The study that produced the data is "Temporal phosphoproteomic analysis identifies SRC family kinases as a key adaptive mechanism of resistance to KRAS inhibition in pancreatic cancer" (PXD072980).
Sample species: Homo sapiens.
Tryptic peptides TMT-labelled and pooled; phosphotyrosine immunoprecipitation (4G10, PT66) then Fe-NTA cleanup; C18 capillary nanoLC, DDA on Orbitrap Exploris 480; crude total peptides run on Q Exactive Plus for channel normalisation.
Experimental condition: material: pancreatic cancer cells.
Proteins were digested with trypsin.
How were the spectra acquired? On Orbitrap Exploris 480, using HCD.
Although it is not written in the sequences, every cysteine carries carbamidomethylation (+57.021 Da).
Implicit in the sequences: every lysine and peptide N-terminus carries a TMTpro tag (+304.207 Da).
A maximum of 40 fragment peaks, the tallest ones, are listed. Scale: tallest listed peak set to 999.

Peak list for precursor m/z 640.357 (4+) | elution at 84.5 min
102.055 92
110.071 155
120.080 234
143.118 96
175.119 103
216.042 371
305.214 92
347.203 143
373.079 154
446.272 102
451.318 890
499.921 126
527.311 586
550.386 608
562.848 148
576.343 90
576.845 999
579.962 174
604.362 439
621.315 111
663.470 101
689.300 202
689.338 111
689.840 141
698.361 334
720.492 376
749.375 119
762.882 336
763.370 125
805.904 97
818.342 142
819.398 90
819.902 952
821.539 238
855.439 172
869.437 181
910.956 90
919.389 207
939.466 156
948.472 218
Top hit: SNDKVY[+79.9663]ENVTGLVK
Estimated probability: 0.99
PTMs: phosphorylation on Y6
Formula: C92[13C]21H188N21[15N]6O36P
Intensity explained: 70%
Cleavages seen: 11 of 13
Measured neutral mass: 2557.399 Da
Residues the ladder does not order: S1-D3
Peak labels: 576.845 b5++ | 819.902 b8++ | 451.318 y1 | 550.386 y2 | 527.311 b4++ | 720.492 y4 | 216.042 imm(Y(ph)) | 762.882 b7++ | 698.361 b6++ | 821.539 y5 | 948.472 b11++ | 869.437 b9++ | 939.466 b11-H2O++ | 373.079 Y[+79.9663]E internal | 689.840 b6-NH3++ | 621.315 b3 | 663.470 y3 | 102.055 imm(E) | 305.214 tag ion | 910.956 b10-H2O++